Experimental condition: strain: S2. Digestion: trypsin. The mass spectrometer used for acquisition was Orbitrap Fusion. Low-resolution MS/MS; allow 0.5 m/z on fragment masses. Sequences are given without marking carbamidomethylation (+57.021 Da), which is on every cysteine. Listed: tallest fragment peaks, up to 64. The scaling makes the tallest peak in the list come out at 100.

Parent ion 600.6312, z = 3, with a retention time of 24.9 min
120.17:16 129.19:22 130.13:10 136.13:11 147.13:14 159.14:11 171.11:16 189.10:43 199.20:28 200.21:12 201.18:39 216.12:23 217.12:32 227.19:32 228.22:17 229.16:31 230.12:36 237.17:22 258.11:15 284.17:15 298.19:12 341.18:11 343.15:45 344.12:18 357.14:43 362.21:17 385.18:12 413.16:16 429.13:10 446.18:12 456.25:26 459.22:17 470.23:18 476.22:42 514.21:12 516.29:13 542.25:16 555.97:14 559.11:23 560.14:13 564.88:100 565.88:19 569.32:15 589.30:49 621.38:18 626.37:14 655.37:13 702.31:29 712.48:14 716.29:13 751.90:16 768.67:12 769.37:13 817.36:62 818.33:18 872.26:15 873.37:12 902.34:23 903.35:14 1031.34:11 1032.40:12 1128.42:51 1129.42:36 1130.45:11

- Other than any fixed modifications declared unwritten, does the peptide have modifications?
  No, none.

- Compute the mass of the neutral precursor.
  Computed: 1798.872 Da. Method: (m/z − 1.00728) × 3.

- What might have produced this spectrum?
  SEDNLIPEADFIATHK
Assignment confidence: high, 99%

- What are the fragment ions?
  m/z 147.13: y1
m/z 284.17: y2
m/z 385.18: y3
m/z 456.25: y4
m/z 569.32: y5
m/z 716.29: y6
m/z 902.34: y8
m/z 1031.34: y9
m/z 516.29: y9++
m/z 1128.42: y10
m/z 564.88: y10++
m/z 621.38: y11++
m/z 217.12: b2
m/z 559.11: b5
m/z 769.37: b7
m/z 476.22: b9-H2O++
m/z 189.10: a2
m/z 446.18: b4 or y12-H2O+++
m/z 903.35: y8 13C
m/z 1129.42: y10 13C

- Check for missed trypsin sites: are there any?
  Zero.